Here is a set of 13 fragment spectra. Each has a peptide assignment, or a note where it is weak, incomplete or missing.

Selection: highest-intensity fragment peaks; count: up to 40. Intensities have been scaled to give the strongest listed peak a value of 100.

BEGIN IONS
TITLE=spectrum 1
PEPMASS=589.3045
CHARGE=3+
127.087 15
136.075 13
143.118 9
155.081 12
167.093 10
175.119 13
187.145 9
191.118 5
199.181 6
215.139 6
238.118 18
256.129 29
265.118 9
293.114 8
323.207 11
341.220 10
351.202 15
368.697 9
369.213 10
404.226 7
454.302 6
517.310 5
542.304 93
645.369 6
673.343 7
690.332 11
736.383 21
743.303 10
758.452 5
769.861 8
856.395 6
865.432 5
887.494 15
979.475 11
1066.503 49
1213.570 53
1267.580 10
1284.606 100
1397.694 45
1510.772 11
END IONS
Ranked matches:
1) GPTLIAFSNEH(+57.02)PGAAAR: probable, 90%
Mass error: +0.5 ppm | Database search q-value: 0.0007
Peak annotations: 127.087: a2, 155.081: b2, 175.119: y1, 187.145: int(TL-CO), 215.139: int(TL), 238.118: b3-H2O, 256.129: b3, 341.220: a4, 351.202: b4-H2O, 368.697: y7 2+, 369.213: b4, 542.304: y6, 736.383: y7, 865.432: y8, 979.475: y9, 1066.503: y10, 1213.570: y11, 1267.580: y12-NH3, 1284.606: y12, 1397.694: y13, 1510.772: y14

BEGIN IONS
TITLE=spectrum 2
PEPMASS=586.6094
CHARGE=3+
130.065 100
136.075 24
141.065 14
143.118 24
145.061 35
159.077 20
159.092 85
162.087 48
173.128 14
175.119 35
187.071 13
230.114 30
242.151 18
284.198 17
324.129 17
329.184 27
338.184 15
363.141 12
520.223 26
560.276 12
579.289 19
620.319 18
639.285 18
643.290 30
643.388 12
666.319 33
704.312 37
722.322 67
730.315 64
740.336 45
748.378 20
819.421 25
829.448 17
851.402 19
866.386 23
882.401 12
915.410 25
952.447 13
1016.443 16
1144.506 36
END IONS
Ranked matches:
1) ADVSAAVGATGQSGM(+15.99)TYR: probable, 90%
Mass error: +0.8 ppm | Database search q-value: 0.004
Peak annotations: 136.075: imm(Y), 159.077: a2, 175.119: y1, 187.071: b2, 230.114: int(SAA), 242.151: int(AAV), 329.184: int(VSAA), 338.184: y2, 579.289: y5-CH4SO, 643.290: y5, 666.319: y6-CH4SO, 730.315: y6, 851.402: y8-CH4SO, 915.410: y8, 952.447: y9-CH4SO, 1016.443: y9, 1144.506: y11

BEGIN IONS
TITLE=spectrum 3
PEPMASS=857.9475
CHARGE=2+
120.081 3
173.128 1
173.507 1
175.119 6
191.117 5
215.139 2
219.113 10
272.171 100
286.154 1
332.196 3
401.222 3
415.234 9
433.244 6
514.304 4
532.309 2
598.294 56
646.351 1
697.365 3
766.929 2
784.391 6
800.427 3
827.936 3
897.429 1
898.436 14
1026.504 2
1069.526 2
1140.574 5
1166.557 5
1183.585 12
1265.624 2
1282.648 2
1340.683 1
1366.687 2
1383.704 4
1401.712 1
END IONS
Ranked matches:
1) AFITVNK(+43.01)NSVPNDPR: probable, 90%
Mass error: +0.4 ppm | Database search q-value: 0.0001
Peak annotations: 120.081: imm(F), 175.119: y1, 191.117: a2, 215.139: int(IT), 219.113: b2, 272.171: y2, 332.196: b3, 415.234: b4-H2O, 433.244: b4, 514.304: b5-H2O, 532.309: b5, 598.294: y5, 646.351: b6, 697.365: y6, 784.391: y7, 800.427: b7-NH3, 898.436: y8, 1069.526: y9, 1166.557: y10-NH3, 1183.585: y10, 1265.624: y11-NH3, 1282.648: y11, 1366.687: y12-NH3, 1383.704: y12

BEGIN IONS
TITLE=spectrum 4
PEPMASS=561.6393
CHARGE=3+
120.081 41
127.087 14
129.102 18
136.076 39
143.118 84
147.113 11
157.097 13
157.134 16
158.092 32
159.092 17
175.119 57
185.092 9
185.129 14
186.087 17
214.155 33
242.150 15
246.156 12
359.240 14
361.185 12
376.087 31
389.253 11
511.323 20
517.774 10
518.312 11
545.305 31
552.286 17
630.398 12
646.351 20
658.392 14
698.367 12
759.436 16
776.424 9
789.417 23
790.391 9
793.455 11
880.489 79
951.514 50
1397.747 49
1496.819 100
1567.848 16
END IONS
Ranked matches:
1) NAVDRPTAQALADALR as its M+1 isotope: favoured, 80%
Peak annotations: 158.092: a2, 175.119: y1, 186.087: b2, 359.240: y3, 545.305: y5, 658.392: y6, 1397.747: y13, 1496.819: y14, 1567.848: y15

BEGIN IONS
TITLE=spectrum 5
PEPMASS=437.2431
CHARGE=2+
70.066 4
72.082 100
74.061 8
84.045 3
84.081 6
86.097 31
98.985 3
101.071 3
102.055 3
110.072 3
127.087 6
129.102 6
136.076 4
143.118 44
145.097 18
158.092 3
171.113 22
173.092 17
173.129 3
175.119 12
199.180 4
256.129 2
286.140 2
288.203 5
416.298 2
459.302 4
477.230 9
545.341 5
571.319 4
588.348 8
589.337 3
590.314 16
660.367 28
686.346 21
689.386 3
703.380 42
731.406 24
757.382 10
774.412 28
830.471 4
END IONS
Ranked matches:
1) VADEK(+43.01)IR: probable, 90%
Mass error: +0.1 ppm | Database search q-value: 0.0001
Peak annotations: 72.082: imm(V), 84.045: imm(E-H2O), 86.097: imm(L/I), 102.055: imm(E), 143.118: a2, 158.092: y1-NH3, 171.113: b2, 175.119: y1, 286.140: b3, 288.203: y2, 459.302: y3, 571.319: y4-NH3, 588.348: y4, 686.346: y5-NH3, 703.380: y5, 757.382: y6-NH3, 774.412: y6

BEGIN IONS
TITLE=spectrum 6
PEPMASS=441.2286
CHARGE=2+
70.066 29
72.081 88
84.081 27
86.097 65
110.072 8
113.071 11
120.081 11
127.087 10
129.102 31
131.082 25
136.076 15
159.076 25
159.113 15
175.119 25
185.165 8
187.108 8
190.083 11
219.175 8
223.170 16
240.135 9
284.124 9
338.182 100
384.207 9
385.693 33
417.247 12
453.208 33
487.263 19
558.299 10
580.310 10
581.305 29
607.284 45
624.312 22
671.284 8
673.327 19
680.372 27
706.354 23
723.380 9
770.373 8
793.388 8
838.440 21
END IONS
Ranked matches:
1) ASVK(+43.01)DYR: probable, 90%
Mass error: +2.7 ppm | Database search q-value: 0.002
Peak annotations: 72.081: imm(V), 131.082: a2, 136.076: imm(Y), 159.076: b2, 159.113: int(SV-CO), 175.119: y1, 187.108: int(SV), 240.135: b3-H2O, 338.182: y2, 453.208: y3, 607.284: y4-NH3, 624.312: y4, 706.354: y5-NH3, 723.380: y5, 793.388: y6-NH3

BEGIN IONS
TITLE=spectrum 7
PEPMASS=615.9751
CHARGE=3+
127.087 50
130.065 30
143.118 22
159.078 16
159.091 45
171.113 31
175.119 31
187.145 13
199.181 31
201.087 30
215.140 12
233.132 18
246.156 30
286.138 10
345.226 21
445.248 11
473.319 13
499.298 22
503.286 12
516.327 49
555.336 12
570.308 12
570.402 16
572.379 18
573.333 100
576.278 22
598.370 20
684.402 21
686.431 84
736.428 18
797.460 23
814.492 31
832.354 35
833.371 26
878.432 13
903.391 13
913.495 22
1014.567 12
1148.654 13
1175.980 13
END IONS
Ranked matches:
1) VASC(+57.02)DLADAEQAVK(+43.01)VAR: probable, 90%
Mass error: -0.9 ppm | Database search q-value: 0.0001
Peak annotations: 143.118: a2, 159.078: int(AS), 171.113: b2, 175.119: y1, 201.087: int(AE), 246.156: y2, 345.226: y3, 499.298: y4-NH3, 516.327: y4, 598.370: y5-NH3, 686.431: y6, 797.460: y7-NH3, 814.492: y7, 832.354: b8, 903.391: b9, 1014.567: y9

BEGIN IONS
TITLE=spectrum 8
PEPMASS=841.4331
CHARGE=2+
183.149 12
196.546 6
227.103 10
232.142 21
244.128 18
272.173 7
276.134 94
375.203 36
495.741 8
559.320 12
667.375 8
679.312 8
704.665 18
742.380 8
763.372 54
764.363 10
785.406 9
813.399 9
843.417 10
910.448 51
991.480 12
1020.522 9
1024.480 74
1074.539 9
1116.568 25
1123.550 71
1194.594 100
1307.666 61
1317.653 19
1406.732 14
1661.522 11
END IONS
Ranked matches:
1) FQVIAVNFPAFTDGR: probable, 90%
Mass error: -6.4 ppm | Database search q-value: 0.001
Peak annotations: 232.142: y2, 276.134: b2, 375.203: b3, 559.320: b5, 763.372: y7, 910.448: y8, 1024.480: y9, 1123.550: y10, 1194.594: y11, 1307.666: y12, 1406.732: y13

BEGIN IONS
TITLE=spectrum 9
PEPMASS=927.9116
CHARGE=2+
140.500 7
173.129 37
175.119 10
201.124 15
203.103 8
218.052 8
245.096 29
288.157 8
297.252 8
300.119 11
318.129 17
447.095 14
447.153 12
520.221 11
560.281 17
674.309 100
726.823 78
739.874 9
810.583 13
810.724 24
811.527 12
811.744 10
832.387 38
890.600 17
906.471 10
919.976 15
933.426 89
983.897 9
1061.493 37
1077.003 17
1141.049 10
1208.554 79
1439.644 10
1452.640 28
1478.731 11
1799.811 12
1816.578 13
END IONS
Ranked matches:
1) SISDPM(+15.99)FQTGTPETD(+57.02)R: uncertain, 40%
2) SISDPM(+15.99)FQTGTPE(+57.02)TDR: outside chance, 30%
Positional isomers that this scan does not fully resolve.
Peak annotations for the leading candidate: 173.129: a2, 175.119: y1, 201.124: b2, 245.096: int(PM(+15.99)), 288.157: b3, 300.119: int(SDP), 447.153: int(SDPM(+15.99)), 520.221: int(PM(+15.99)FQ), 674.309: y5, 726.823: y12 2+, 832.387: y7, 933.426: y8, 1061.493: y9, 1208.554: y10, 1452.640: y12

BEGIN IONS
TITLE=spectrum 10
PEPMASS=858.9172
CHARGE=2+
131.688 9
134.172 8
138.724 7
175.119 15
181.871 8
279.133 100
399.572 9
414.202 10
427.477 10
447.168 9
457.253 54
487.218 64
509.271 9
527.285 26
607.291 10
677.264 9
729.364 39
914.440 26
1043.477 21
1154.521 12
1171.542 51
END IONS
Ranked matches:
1) SATATLQENASGQPANR as its M+1 isotope: probable, 90%
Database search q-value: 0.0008
Peak annotations: 175.119: y1, 414.202: b5-H2O, 457.253: y4, 527.285: b6-H2O, 729.364: y7, 914.440: y9, 1043.477: y10, 1154.521: y11-NH3, 1171.542: y11

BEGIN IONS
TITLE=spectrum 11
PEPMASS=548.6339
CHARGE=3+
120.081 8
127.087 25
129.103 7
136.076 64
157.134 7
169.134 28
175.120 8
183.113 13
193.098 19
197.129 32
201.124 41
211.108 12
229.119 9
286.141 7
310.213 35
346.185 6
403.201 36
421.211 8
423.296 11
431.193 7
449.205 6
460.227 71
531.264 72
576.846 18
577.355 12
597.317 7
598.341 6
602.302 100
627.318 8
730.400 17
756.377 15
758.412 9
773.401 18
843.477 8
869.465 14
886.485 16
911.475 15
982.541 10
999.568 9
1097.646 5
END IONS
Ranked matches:
1) EVGYPVIIK(+43.01)AAGGGGGR: probable, 90%
Mass error: +0.5 ppm | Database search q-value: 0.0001
Peak annotations: 136.076: imm(Y), 169.134: int(PV-CO), 175.120: y1, 197.129: int(PV), 201.124: a2, 211.108: b2-H2O, 229.119: b2, 286.141: b3, 310.213: int(PVI), 346.185: y4, 403.201: y5, 421.211: a4, 423.296: int(PVII), 431.193: b4-H2O, 449.205: b4, 460.227: y6, 531.264: y7, 598.341: y13 2+, 602.302: y8, 627.318: b6-H2O, 756.377: y9-NH3, 758.412: b7, 773.401: y9, 869.465: y10-NH3, 886.485: y10, 982.541: y11-NH3, 999.568: y11

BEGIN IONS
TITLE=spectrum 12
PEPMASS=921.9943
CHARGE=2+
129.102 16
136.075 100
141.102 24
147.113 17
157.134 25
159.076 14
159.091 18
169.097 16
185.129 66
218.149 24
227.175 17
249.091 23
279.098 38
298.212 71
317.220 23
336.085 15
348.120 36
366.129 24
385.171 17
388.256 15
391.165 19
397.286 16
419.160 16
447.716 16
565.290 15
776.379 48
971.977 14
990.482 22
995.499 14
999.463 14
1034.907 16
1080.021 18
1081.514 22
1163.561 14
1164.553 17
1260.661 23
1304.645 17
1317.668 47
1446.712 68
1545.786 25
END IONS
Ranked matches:
1) AILVESND(+57.02)ELNSLAVAK: uncertain, 40%
2) AILVESNDE(+57.02)LNSLAVAK: outside chance, 25%
Positional isomers that this scan does not fully resolve.
Peak annotations for the leading candidate: 129.102: y1-H2O, 147.113: y1, 157.134: a2, 185.129: b2, 218.149: y2, 298.212: b3, 317.220: y3, 388.256: y4, 397.286: b4, 1317.668: y12, 1446.712: y13, 1545.786: y14

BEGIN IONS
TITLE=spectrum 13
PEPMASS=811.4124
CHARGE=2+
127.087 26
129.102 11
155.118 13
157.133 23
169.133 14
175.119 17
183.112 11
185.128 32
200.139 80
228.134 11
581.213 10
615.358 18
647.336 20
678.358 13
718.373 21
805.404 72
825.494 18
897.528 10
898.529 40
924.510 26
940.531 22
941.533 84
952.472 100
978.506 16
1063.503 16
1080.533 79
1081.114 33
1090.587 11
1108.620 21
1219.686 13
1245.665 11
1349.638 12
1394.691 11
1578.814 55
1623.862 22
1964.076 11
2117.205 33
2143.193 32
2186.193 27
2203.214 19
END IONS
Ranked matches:
1) ALADK(+43.01)QFSAEELTR: probable, 85%
Mass error: -0.3 ppm | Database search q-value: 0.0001
Peak annotations: 157.133: a2, 175.119: y1, 185.128: b2, 647.336: y5, 718.373: y6, 805.404: y7, 952.472: y8, 1063.503: y9-NH3, 1080.533: y9, 1349.638: y11-NH3

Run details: The biological material was derived from Pseudomonas aeruginosa BWHPSA046. Digestion enzyme: trypsin. The instrument used was Q Exactive Plus. The peak lists were processed by MaxQuant, which moves fragments of known charge to their 1+ m/z.